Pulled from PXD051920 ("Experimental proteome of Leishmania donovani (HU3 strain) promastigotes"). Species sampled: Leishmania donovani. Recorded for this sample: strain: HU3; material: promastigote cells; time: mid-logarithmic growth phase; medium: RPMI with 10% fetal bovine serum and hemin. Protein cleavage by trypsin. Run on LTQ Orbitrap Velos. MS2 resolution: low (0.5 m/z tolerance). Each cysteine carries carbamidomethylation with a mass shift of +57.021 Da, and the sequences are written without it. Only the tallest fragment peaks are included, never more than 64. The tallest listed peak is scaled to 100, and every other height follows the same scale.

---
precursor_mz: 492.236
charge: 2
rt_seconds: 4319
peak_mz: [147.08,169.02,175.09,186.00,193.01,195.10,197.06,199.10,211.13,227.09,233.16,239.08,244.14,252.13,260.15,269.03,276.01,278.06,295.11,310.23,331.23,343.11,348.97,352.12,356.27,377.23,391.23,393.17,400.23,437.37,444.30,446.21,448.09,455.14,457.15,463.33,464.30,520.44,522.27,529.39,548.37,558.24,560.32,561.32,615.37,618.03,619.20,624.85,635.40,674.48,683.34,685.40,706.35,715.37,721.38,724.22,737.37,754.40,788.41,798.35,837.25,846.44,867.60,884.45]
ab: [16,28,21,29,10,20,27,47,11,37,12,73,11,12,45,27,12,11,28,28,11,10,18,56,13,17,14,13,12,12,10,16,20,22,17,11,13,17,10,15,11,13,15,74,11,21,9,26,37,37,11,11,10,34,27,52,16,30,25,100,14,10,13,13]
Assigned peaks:
ion	m/z
y6	798.35
y2-18	260.15
y5	635.40
b2	186.00
b2-17	169.02
b3	348.97
y4	520.44
y1	147.08
b4-18	446.21
y3	391.23
b7	837.25
b4	464.30
y2	278.06
b3-18	331.23
b6	706.35
Peptide matches: {"GQYDELMK": "90%"}
Chemical formula: C42H66N10O15S; Monoisotopic mass: 982.4430 Da; Explained intensity: 26%; Protein: Alanine--tRNA ligase (CGC20_16100, A0A3Q8ICG8); Taxon: Leishmania donovani; Residues whose order the peaks leave open: G1-Q2